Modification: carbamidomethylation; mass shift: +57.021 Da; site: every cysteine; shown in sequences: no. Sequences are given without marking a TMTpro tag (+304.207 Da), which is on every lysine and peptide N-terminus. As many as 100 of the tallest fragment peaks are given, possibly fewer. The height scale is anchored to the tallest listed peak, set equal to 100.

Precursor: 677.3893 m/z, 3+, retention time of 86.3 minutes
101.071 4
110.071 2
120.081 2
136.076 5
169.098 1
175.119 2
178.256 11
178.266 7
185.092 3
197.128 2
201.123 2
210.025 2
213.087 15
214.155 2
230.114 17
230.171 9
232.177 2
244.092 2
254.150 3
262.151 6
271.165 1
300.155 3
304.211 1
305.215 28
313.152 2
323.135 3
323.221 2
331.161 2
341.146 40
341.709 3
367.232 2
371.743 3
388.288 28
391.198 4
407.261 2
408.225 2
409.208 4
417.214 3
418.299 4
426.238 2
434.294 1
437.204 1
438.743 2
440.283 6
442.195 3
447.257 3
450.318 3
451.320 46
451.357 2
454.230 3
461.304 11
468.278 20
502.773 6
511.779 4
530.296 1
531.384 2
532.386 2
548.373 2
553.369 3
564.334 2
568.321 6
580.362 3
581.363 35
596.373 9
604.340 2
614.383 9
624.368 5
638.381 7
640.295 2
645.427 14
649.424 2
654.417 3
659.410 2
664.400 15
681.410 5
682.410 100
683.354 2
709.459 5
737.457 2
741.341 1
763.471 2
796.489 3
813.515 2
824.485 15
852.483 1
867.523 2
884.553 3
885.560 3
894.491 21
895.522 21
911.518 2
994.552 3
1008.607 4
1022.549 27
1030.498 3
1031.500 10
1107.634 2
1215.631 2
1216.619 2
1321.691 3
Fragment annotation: no assignments
First choice: unknown

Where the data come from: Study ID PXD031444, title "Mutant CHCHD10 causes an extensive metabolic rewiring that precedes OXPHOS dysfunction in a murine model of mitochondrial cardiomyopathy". The sample was taken from Mus musculus. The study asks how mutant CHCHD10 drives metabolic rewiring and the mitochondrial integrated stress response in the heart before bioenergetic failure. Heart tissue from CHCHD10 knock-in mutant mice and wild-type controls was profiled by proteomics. The sample: material: heart. The proteins had been digested by trypsin. For these measurements the instrument was Orbitrap Fusion Lumos and fragmentation was done by HCD.